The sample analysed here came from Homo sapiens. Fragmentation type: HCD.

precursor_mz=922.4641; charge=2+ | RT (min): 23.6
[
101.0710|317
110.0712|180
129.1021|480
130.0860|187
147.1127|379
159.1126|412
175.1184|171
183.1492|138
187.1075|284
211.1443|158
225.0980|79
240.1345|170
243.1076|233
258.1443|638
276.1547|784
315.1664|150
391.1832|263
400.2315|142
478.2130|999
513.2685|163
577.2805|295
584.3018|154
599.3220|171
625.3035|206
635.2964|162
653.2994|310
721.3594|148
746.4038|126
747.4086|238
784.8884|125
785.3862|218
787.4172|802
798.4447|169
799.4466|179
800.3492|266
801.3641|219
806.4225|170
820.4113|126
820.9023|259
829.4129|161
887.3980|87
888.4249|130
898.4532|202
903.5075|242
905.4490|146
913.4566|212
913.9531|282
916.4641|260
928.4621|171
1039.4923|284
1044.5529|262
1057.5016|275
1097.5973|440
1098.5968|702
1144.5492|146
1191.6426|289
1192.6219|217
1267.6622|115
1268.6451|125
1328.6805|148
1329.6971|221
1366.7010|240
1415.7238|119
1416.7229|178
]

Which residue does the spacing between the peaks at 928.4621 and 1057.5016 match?
They sit 129.0395 apart, and that matches glutamate (E) (residue mass 129.0426).

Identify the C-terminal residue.
That is lysine (K).

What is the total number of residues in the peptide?
The peptide is 16 residues long.

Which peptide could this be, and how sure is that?
SVQNSHFKEPLVSDEK, 99%

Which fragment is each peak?
478.2130 (y4), 787.4172 (y7), 276.1547 (y2), 258.1443 (y2-H2O), 129.1021 (y1-H2O), 159.1126 (a2), 147.1127 (y1), 101.0710 (imm Q), 653.2994 (b6), 577.2805 (y5), 187.1075 (b2), 1039.4923 (b9-H2O), 913.9531 (precursor-NH3^2+), 1057.5016 (b9), 391.1832 (y3), 1044.5529 (y9), 916.4641 (y8), 820.9023 (y14-NH3^2+), 1366.7010 (b12), 243.1076 (internal-QN), 785.3862 (b14^2+ isotope), 913.4566 (precursor-H2O^2+), 625.3035 (a6), 898.4532 (y8-H2O), 130.0860 (y1-NH3), 110.0712 (imm H), 1416.7229 (y12 isotope), 928.4621 (b8), 635.2964 (b6-H2O), 829.4129 (y14^2+), 211.1443 (internal-PL), 315.1664 (b3), 1328.6805 (y11), 183.1492 (internal-PL-CO), 820.4113 (y14-H2O^2+), 784.8884 (b14^2+), 1415.7238 (y12), 225.0980 (internal-SH)

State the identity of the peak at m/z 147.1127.
m/z 147.1127 is assigned as y1, that is, the last residue (K), charge 1+.

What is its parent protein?
Dual specificity protein kinase TTK (TTK, P33981), residues 329 to 344.